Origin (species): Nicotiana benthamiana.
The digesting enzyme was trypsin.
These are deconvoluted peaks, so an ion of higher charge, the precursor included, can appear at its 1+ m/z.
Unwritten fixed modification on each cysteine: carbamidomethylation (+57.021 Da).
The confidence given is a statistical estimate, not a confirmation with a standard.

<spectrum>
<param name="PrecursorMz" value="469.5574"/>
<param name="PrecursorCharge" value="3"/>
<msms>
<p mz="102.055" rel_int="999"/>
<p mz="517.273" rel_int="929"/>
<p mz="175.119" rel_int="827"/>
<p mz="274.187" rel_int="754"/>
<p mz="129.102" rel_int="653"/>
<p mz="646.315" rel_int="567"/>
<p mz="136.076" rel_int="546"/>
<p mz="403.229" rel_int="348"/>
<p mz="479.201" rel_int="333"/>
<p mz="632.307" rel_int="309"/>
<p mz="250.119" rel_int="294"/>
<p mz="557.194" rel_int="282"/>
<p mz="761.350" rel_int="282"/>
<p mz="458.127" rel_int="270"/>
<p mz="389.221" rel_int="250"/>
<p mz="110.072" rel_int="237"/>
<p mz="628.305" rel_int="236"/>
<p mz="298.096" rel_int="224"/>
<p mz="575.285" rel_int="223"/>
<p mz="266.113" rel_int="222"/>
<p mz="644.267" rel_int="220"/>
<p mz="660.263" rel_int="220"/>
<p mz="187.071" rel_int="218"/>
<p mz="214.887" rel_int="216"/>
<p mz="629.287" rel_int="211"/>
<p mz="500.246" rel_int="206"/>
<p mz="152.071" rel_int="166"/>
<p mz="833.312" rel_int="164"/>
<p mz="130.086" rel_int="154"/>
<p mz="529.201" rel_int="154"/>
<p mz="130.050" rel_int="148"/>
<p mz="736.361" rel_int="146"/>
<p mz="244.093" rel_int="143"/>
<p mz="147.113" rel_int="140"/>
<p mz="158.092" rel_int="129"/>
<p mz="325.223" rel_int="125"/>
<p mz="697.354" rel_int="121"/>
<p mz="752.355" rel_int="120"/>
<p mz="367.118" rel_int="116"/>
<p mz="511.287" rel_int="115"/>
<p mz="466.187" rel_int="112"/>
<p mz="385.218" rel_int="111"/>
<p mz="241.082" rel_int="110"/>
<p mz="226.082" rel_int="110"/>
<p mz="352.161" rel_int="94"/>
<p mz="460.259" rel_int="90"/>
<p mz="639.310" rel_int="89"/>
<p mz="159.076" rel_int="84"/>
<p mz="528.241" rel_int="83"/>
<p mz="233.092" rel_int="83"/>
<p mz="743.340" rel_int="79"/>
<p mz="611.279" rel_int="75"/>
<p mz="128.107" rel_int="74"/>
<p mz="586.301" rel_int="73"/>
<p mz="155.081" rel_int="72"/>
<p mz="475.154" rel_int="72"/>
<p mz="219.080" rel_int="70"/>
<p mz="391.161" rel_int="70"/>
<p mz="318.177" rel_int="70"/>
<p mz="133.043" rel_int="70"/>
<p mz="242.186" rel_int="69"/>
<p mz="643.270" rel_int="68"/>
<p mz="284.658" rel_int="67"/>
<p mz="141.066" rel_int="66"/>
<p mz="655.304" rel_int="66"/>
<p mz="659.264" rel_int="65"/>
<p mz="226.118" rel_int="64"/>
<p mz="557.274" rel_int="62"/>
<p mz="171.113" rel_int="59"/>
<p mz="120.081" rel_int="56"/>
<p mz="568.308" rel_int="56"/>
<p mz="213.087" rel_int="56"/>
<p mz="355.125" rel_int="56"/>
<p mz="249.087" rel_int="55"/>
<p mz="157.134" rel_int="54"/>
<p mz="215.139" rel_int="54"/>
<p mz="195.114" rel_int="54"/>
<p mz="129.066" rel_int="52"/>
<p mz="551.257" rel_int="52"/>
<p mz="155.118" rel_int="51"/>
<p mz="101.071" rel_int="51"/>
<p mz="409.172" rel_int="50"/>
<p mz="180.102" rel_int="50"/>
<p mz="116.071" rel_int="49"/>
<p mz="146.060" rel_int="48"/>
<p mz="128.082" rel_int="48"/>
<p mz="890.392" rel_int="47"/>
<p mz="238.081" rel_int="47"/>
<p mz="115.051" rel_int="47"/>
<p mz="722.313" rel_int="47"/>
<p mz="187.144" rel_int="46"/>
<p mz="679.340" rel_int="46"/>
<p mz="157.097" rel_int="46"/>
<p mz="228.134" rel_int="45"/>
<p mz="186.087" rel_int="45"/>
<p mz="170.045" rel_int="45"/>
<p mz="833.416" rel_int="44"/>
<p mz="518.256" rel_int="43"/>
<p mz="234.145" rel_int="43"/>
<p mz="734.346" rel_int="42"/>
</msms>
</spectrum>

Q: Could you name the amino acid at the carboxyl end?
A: R (arginine).

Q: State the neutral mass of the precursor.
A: Subtract 1.00728 from the m/z and multiply the result by 3: 1405.650 Da.

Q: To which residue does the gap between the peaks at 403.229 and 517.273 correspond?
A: The gap comes to 114.044. The residue that fits is asparagine (N), residue mass 114.043.

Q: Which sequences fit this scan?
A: KLM[+15.9949]ADGEENEVR (secure, 99%)

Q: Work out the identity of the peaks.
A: 102.055 immonium E, 158.092 y1-NH3, 175.119 y1, 195.114 b3 2+, 242.186 b2, 244.093 int(ADG), 274.187 y2, 325.223 b3-CH4SO, 385.218 y3-H2O, 389.221 b3, 403.229 y3, 460.259 b4, 500.246 y4-NH3, 511.287 b5-CH4SO, 517.273 y4, 557.274 b5-H2O, 568.308 b6-CH4SO, 575.285 b5, 628.305 y5-H2O, 629.287 y5-NH3, 632.307 b6, 646.315 y5, 697.354 b7-CH4SO, 743.340 b7-H2O, 761.350 b7, 890.392 b8

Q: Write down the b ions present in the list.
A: b2, b3, b4, b5, b6, b7 and b8.

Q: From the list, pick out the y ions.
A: y1, y2, y3, y4 and y5.

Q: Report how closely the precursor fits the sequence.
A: The m/z calculates to 469.5575, so the error is -0.3 ppm.

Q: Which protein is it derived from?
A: Glycosyltransferase (LOC104238194, A0A1U7XWB3, Nicotiana sylvestris), residues 435 to 446; it is shared, with other genes numbering 3.